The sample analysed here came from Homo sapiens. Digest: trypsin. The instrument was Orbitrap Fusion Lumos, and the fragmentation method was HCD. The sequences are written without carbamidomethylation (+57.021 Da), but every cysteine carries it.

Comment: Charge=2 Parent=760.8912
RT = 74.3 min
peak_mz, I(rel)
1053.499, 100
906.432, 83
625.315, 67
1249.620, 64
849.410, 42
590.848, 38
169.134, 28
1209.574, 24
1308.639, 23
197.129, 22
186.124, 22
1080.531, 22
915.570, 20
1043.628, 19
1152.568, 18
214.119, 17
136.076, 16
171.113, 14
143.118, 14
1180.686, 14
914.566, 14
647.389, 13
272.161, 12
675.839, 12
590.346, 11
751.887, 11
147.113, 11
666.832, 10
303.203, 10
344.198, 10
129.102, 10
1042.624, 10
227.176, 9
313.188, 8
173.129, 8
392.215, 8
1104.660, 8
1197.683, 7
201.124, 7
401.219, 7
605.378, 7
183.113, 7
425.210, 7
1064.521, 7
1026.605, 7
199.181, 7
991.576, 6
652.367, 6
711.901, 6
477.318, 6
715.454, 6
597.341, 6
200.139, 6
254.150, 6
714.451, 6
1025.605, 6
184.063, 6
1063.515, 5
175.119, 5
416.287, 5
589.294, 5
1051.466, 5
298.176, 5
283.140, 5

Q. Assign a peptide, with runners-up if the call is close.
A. GLTPVFGPYTRPSE
Match confidence: very strong, 99%

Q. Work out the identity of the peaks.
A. y5 (589.294), y7 (849.410), y7²⁺ (425.210), y8 (906.432), y9 (1053.499), y10 (1152.568), y11 (1249.620), y11²⁺ (625.315), y12²⁺ (675.839), b2 (171.113), b3 (272.161), y12-H2O²⁺ (666.832), b3-H2O (254.150), b6-H2O (597.341), a2 (143.118), precursor-H2O²⁺ (751.887), PV-CO internal (169.134), PV internal (197.129), TPV internal (298.176), PVF internal (344.198), PVFG internal (401.219), Imm-Y (136.076)

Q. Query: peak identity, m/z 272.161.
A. The signal at m/z 272.161 is annotated b3: the first 3 residues (GLT), charge 1+.

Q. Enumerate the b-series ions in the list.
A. b2 and b3.